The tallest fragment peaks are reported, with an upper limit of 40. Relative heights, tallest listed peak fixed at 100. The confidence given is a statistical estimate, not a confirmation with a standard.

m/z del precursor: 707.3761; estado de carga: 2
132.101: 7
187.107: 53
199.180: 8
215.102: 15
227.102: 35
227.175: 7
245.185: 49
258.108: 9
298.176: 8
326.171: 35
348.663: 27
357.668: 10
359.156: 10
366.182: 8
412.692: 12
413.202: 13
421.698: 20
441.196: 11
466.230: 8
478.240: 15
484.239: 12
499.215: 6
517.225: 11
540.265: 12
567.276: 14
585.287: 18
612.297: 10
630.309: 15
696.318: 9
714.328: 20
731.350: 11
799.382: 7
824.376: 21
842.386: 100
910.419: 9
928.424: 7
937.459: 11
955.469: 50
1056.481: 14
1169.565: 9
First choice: DVPEVSATEQIIL, probability 99%
Modified residues: none; Calculated mass: 1412.7399 Da; Mass error: -1.6 ppm; Organism: Arabidopsis thaliana; Cleavage: one end was not made by the enzyme; Order not shown by the fragments: D1-V2, P3-E4, S6-T8
Labelled peaks: y1+ at 132.101, a2+ at 187.107, b2+ at 215.102, y2-H2O+ at 227.175, y2+ at 245.185, int. VPE at 326.171, int. TEQ at 359.156, a4+ at 413.202, b4+ at 441.196, int. PEVSA at 484.239, b5+ at 540.265, int. PEVSAT at 585.287, b8+ at 799.382, b9-H2O+ at 910.419, b9+ at 928.424, b10+ at 1056.481, b11+ at 1169.565

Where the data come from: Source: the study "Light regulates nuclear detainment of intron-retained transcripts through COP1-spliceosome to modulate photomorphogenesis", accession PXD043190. Sample organism: Arabidopsis thaliana. Proteolysis was carried out with trypsin. MS/MS on Orbitrap Fusion, fragmentation by HCD.